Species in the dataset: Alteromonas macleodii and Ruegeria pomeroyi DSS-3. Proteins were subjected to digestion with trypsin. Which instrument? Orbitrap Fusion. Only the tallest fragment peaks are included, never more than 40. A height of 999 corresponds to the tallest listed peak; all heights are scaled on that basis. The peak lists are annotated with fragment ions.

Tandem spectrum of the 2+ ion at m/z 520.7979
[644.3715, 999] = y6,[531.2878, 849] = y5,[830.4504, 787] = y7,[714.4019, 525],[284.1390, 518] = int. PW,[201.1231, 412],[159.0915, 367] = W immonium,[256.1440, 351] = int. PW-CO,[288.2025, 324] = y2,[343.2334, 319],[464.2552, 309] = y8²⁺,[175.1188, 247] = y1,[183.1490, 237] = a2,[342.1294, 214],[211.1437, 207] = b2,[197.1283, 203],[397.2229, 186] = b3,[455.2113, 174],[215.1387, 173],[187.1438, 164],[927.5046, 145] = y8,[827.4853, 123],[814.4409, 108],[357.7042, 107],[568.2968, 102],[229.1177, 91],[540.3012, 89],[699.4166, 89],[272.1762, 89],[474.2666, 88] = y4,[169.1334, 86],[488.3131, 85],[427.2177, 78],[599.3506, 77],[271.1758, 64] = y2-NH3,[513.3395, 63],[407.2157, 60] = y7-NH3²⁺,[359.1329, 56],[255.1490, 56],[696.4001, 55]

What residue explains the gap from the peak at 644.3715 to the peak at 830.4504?
Delta = 186.0789; match: tryptophan (W) (residue mass 186.0793).

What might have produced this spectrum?
LPWLGGELR
Match confidence: 0.99
Close rivals: none
Probably co-isolated: DLDWGIPVK (2+, m/z 521.78): b2 229.12, y3 343.23, y5 513.34, y6 699.42, y7 814.44